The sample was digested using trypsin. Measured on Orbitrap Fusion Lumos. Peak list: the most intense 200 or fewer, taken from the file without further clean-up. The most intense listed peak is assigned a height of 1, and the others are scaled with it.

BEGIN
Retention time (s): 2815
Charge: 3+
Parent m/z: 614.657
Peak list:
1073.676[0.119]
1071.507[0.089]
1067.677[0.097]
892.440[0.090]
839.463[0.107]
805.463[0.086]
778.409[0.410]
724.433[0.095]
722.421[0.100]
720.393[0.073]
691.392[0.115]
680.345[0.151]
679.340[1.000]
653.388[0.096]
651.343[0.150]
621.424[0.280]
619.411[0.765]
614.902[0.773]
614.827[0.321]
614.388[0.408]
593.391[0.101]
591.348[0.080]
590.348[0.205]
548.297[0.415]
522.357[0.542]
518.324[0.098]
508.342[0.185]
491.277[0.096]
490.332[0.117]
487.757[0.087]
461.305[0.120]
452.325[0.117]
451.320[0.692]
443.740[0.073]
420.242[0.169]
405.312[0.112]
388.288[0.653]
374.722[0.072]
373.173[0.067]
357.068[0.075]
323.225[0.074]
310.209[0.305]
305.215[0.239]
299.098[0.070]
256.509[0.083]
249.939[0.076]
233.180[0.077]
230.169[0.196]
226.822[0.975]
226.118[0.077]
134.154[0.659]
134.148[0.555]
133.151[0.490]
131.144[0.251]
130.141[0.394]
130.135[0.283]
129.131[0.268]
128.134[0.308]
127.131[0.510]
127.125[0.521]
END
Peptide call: [TMTpro]-DAGMVNSDEPAK[TMTpro]
Match confidence: secure
Alternatives: none in contention
Chemical formula: C65[13C]14H130N16[15N]4O27S
Calculated mass: 1840.9486 Da
Explained intensity: 59%
Neutral mass: 1840.949 Da
Order taken from the database: N6-E9
Annotation: 127.13 reporter, 127.13 reporter, 128.13 reporter, 129.13 reporter, 130.14 reporter, 130.14 reporter, 131.14 reporter, 133.15 reporter, 134.15 reporter, 134.15 reporter, 305.22 tag ion, 310.21 y3++, 420.24 b1+, 451.32 y1+, 452.33 y1+ 13C, 491.28 b2+, 522.36 y2+, 548.30 b3+, 619.41 y3+, 651.34 a4+, 679.34 b4+, 680.35 b4+ 13C, 778.41 b5+